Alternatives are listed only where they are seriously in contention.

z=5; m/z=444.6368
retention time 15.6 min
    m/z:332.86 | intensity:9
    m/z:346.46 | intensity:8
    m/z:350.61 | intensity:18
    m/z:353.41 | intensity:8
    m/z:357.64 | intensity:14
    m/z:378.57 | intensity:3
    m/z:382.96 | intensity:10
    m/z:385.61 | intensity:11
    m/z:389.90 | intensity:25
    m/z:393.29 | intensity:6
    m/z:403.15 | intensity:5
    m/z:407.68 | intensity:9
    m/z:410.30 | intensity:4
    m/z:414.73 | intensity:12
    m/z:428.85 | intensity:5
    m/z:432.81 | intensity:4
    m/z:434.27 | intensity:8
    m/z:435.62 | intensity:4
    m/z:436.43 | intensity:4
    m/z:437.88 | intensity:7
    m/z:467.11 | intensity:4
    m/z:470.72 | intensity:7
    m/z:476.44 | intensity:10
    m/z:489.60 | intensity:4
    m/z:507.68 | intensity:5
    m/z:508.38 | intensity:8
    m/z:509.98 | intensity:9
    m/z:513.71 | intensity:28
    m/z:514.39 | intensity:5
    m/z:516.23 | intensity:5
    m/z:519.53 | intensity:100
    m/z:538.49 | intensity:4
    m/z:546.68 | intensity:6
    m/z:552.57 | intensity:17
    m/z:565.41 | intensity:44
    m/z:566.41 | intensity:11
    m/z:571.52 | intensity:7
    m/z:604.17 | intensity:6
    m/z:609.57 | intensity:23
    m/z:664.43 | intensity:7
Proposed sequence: KKFNTHDEKNLAEVGDFVK, 99%
PTMs: none
Formula: C99H155N27O31
Intensity explained: 42%
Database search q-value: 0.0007
Protein match: Small ribosomal subunit protein uS17 (rpsQ, Q4AAE9)
Protein positions: 52-70
Organism: Mesomycoplasma hyopneumoniae
Order not fixed by the main ion series: K1-E13, F17-K19
Ions assigned:
    m/z:332.86 | intensity:9 | label:y6++
    m/z:346.46 | intensity:8 | label:?
    m/z:350.61 | intensity:18 | label:?
    m/z:353.41 | intensity:8 | label:?
    m/z:357.64 | intensity:14 | label:?
    m/z:378.57 | intensity:3 | label:?
    m/z:382.96 | intensity:10 | label:?
    m/z:385.61 | intensity:11 | label:?
    m/z:389.90 | intensity:25 | label:?
    m/z:393.29 | intensity:6 | label:y3
    m/z:403.15 | intensity:5 | label:?
    m/z:407.68 | intensity:9 | label:?
    m/z:410.30 | intensity:4 | label:?
    m/z:414.73 | intensity:12 | label:?
    m/z:428.85 | intensity:5 | label:?
    m/z:432.81 | intensity:4 | label:?
    m/z:434.27 | intensity:8 | label:?
    m/z:435.62 | intensity:4 | label:?
    m/z:436.43 | intensity:4 | label:?
    m/z:437.88 | intensity:7 | label:?
    m/z:467.11 | intensity:4 | label:?
    m/z:470.72 | intensity:7 | label:?
    m/z:476.44 | intensity:10 | label:?
    m/z:489.60 | intensity:4 | label:?
    m/z:507.68 | intensity:5 | label:?
    m/z:508.38 | intensity:8 | label:y4
    m/z:509.98 | intensity:9 | label:?
    m/z:513.71 | intensity:28 | label:?
    m/z:514.39 | intensity:5 | label:?
    m/z:516.23 | intensity:5 | label:?
    m/z:519.53 | intensity:100 | label:b13+++
    m/z:538.49 | intensity:4 | label:?
    m/z:546.68 | intensity:6 | label:?
    m/z:552.57 | intensity:17 | label:b14+++
    m/z:565.41 | intensity:44 | label:y5
    m/z:566.41 | intensity:11 | label:y5 13C
    m/z:571.52 | intensity:7 | label:?
    m/z:604.17 | intensity:6 | label:?
    m/z:609.57 | intensity:23 | label:?
    m/z:664.43 | intensity:7 | label:y6

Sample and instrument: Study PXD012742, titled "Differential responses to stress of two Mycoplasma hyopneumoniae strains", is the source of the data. The study's record names Mesomycoplasma hyopneumoniae J and Mesomycoplasma hyopneumoniae 7448. Sample conditions: strain: 7448; treatment: control (no stress). Peptides were generated by digestion with trypsin. The peptide ions were fragmented by CID; the mass spectrometer was LTQ Orbitrap Elite. Low-resolution MS/MS; allow 0.5 m/z on fragment masses.